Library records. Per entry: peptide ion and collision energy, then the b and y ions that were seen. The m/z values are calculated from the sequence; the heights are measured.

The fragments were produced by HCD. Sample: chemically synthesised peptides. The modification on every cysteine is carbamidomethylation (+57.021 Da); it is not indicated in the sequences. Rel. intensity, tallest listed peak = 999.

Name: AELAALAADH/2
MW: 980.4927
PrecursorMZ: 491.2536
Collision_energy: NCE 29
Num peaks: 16
156.077 320 y1
201.087 999 b2
271.104 240 y2
299.153 20 y6^2+
314.171 420 b3
342.141 220 y3
385.208 150 b4
391.214 60 y8^2+
413.178 450 y4
456.245 80 b5
526.262 390 y5
569.329 20 b6
597.299 679 y6
668.336 699 y7
781.420 450 y8
910.463 10 y9

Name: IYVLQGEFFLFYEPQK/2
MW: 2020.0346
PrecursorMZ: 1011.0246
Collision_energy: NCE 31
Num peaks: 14
277.155 999 b2
372.224 629 y3
376.223 629 b3
489.307 50 b4
501.267 190 y4
664.330 180 y5
811.398 250 y6
924.483 170 y7
1071.551 220 y8
1218.619 190 y9
1347.662 100 y10
1404.683 589 y11
1532.742 160 y12
1645.826 130 y13

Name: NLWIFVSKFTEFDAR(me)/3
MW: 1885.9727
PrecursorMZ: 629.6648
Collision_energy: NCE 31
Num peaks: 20
189.135 60 y1
228.134 440 b2
260.172 709 y2
375.199 40 y3
414.214 529 b3
514.264 140 y8^2+
522.267 150 y4
527.298 60 b4
557.780 310 y9^2+
607.314 220 y10^2+
651.310 200 y5
680.848 999 y11^2+
737.390 619 y12^2+
752.357 549 y6
830.430 839 y13^2+
899.426 719 y7
1027.521 260 y8
1114.553 629 y9
1213.621 220 y10
1360.690 160 y11

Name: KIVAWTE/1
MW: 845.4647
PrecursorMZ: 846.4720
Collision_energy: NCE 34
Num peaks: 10
148.060 70 y1
242.186 200 b2
249.108 679 y2
341.255 859 b3
412.292 999 b4
435.187 310 y3
506.225 60 y4
598.371 809 b5
605.293 110 y5
699.419 330 b6

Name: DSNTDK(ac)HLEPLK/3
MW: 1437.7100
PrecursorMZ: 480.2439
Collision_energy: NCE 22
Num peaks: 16
147.113 40 y1
203.066 260 b2
317.109 20 b3
357.250 90 y3
368.721 30 y6^2+
418.157 20 b4
453.774 210 y7^2+
486.292 30 y4
511.287 190 y8^2+
533.184 10 b5
541.741 10 b9^2+
561.811 549 y9^2+
599.376 30 y5
618.833 999 y10^2+
662.349 80 y11^2+
736.435 20 y6

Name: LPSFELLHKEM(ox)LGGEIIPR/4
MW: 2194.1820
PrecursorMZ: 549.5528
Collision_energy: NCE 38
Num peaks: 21
175.119 519 y1
211.144 160 b2
272.172 999 y2
298.176 30 b3
385.256 629 y3
498.340 709 y4
565.797 20 y10^2+
574.287 190 b5
627.382 130 y5
629.845 90 y11^2+
662.356 30 y17^3+
671.347 30 b11^2+
684.404 420 y6
687.371 100 b6
698.374 240 y12^2+
741.425 629 y7
754.916 40 y13^2+
811.458 40 y14^2+
854.509 150 y8
1001.545 50 y9
1130.587 90 y10

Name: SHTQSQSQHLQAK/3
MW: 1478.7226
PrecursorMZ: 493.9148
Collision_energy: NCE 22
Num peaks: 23
147.113 50 y1
218.150 20 y2
225.098 440 b2
298.679 40 y5^2+
326.146 70 b3
335.151 10 b6^2+
346.208 20 y3
406.225 40 y7^2+
454.204 20 b4
459.293 60 y4
511.226 70 b9^2+
513.770 70 y9^2+
567.768 20 b10^2+
577.799 110 y10^2+
596.352 120 y5
628.323 999 y11^2+
631.797 70 b11^2+
667.316 120 b12^2+
669.295 20 b6
724.410 20 y6
811.442 60 y7
884.386 20 b8
1026.533 20 y9

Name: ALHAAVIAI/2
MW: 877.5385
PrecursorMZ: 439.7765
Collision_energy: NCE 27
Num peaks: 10
132.102 669 y1
185.128 70 b2
203.139 490 y2
316.223 20 y3
322.187 130 b3
393.224 170 b4
464.262 420 b5
563.330 999 b6
676.414 539 b7
747.451 230 b8

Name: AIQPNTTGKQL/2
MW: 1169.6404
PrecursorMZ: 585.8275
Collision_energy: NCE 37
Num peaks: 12
132.102 70 y1
185.128 360 b2
260.160 80 y2
313.187 150 b3
388.255 60 y3
429.738 60 y8^2+
445.277 140 y4
546.325 120 y5
647.372 100 y6
726.378 30 b7
761.415 80 y7
858.468 999 y8

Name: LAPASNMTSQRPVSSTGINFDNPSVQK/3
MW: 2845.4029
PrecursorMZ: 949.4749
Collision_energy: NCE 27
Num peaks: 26
147.113 166 y1
185.128 416 b2
275.171 333 y2
282.181 166 b3
353.218 83 b4
374.240 83 y3
440.250 83 b5
558.325 416 y5
672.367 333 y6
787.394 333 y7
843.417 166 b17^2+
845.426 166 y16^2+
923.476 250 y17^2+
934.463 250 y8
987.506 166 y18^2+
1031.022 416 y19^2+
1048.506 500 y9
1081.545 666 y20^2+
1088.029 83 b21^2+
1147.066 416 y21^2+
1161.590 83 y10
1204.087 583 y22^2+
1247.603 999 y23^2+
1283.122 500 y24^2+
1319.659 83 y12
1331.648 916 y25^2+

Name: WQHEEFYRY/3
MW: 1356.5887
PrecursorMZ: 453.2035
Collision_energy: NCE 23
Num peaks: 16
182.081 294 y1
251.126 59 y3^2+
291.127 39 b4^2+
315.145 39 b2
324.661 176 y4^2+
338.182 235 y2
355.648 157 b5^2+
452.204 98 b3
501.246 999 y3
522.233 372 y7^2+
581.247 78 b4
586.262 842 y8^2+
648.314 999 y4
710.289 98 b5
777.357 313 y5
906.399 196 y6

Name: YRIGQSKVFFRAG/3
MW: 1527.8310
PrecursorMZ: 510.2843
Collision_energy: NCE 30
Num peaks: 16
320.172 61 b2
348.695 30 y6^2+
412.742 61 y7^2+
417.235 121 b7^2+
450.246 242 y4
456.259 30 y8^2+
466.769 394 b8^2+
490.277 61 b4
540.303 30 b9^2+
597.314 999 y5
605.341 61 y11^2+
618.336 272 b5
696.383 696 y6
705.368 303 b6
824.478 30 y7
833.463 182 b7